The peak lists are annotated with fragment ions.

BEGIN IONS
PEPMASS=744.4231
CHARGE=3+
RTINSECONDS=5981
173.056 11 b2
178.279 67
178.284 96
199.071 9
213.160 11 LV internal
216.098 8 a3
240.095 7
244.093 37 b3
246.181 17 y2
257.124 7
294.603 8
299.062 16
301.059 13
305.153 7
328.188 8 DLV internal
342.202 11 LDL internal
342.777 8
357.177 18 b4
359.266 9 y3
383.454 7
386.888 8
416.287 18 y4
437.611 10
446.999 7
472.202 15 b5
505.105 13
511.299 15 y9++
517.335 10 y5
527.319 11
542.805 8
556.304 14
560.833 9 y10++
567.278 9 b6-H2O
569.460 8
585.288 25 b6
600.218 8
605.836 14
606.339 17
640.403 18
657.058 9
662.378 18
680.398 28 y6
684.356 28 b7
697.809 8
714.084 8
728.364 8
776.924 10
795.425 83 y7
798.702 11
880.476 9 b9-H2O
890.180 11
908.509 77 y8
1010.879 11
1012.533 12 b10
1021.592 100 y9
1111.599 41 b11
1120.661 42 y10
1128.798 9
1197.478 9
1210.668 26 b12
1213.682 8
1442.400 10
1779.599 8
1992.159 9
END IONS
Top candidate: DGALDLVITNVVLLDYTGIVK, probability 0.99
PTMs: none
Chemical formula: C102H171N23O32
Theoretical neutral mass: 2230.2461 Da
Bond coverage: 16 of 20
Protein: Urease subunit alpha (ureC, P77837)
Organism: Bacillus subtilis

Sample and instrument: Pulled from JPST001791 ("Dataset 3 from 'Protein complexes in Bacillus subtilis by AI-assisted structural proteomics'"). Species sampled: Bacillus subtilis subsp. subtilis str. 168. Sample details: strain: 168; material: cells, soluble proteome; treatment: in-cell crosslinking with DSSO; extract: crosslinked peptides enriched by cation exchange and size exclusion chromatography. Cleaved with trypsin. Run on Orbitrap Fusion Lumos.